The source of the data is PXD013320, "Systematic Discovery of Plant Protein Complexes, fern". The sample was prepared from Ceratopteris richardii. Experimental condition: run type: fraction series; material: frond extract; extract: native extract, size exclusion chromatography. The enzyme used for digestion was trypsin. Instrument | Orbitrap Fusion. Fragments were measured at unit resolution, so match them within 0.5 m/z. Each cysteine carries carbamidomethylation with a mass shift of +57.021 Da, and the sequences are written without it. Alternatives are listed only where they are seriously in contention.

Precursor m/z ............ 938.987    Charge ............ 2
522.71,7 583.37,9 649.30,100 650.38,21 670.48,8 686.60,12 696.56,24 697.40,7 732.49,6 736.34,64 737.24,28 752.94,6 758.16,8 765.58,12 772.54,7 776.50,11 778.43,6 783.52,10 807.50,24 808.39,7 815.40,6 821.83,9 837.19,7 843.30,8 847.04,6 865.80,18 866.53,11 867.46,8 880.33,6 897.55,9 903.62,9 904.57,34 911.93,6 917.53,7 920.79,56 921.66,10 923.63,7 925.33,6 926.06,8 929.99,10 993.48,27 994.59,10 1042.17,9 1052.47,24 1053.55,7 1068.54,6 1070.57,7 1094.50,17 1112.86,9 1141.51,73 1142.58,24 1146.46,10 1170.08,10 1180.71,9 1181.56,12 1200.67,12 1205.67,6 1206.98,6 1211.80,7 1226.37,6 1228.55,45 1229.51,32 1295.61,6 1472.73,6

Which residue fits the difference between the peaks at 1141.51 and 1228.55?
A residue mass of 87.03, that of serine (S), matches the observed gap of 87.04.

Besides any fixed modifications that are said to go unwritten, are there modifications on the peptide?
Yes, it bears acetylation on the N-terminus.

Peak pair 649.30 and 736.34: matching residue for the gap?
Gap 87.04: serine (S), residue mass 87.03.

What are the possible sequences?
[+42.0106]-AEVQLLSTWASPFVMR
Chance of being right: 99%

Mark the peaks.
mz,ion
583.37,b5
649.30,y5
650.38,y5 M+1
736.34,y6
737.24,y6 M+1
783.52,b7
807.50,y7
808.39,y7 M+1
929.99,precursor-H2O²⁺
993.48,y8
994.59,y8 M+1
1052.47,b9-H2O
1070.57,b9
1094.50,y9
1141.51,b10
1142.58,b10 M+1
1181.56,y10
1228.55,b11
1229.51,b11 M+1
1472.73,b13

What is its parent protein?
glutathione transferase (KP509_30G006800, A0A8T2R1K1), residues 2 to 17.